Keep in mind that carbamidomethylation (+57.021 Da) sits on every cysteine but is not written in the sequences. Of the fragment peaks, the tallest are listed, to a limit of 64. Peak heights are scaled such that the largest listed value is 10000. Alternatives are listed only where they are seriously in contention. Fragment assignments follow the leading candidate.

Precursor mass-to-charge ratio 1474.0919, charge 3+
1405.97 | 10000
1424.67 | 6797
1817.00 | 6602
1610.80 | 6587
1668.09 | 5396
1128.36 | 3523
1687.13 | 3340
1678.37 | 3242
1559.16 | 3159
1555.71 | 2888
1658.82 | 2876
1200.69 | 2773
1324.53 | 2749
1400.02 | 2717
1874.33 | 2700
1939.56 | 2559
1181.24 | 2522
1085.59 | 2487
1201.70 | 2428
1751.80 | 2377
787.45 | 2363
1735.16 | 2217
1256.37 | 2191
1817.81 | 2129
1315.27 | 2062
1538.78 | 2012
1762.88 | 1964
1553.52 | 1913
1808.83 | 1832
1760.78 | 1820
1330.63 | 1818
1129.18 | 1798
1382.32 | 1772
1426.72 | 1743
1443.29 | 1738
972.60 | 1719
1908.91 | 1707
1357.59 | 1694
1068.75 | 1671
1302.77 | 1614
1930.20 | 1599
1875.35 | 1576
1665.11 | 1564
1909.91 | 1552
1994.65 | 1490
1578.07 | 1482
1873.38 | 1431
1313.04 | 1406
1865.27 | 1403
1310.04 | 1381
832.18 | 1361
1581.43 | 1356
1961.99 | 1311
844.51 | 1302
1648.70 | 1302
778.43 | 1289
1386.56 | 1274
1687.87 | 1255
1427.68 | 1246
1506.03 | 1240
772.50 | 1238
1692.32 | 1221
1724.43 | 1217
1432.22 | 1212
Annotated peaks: y6+ or b7+ at 787.45, y8+ at 972.60, y9+ at 1085.59, y20++ at 1128.36, b21++ at 1181.24, y10+ at 1200.69, y10+ M+1 at 1201.70, y23++ at 1256.37, y37+++ at 1405.97, b26++ at 1424.67, y12-H2O+ at 1426.72, y13-NH3+ at 1555.71, b29++ at 1610.80, b14+ at 1648.70, b30-H2O++ at 1658.82, b30++ at 1668.09, y30++ at 1687.13, b31++ at 1724.43, y32++ or b33++ at 1817.00, b34++ at 1873.38, y33++ at 1874.33, b16+ at 1908.91, b16+ M+1 at 1909.91, b36++ at 1994.65
Likeliest peptide: GFPIKEDFLEQSEQLFGAKPVSLTGKQEDDLANINQWVK via the M+1 peak
Estimated probability: 0.90
Competing matches: n/a
Calculated monoisotopic mass: 4418.2434 Da; Matched intensity: 52%; Bonds covered: 13 of 38; From protein: Alpha-2-antiplasmin (SERPINF2, P08697); Position in protein: 171-209; Species: Homo sapiens

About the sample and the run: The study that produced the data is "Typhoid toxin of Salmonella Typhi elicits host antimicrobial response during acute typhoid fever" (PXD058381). The origin of the sample is Homo sapiens. Sample conditions: material: blood plasma, immunodepleted of 14 abundant proteins. Cleaved with trypsin. MS2 spectra: CID, acquired on LTQ Orbitrap Elite. Fragments were measured at unit resolution, so match them within 0.5 m/z.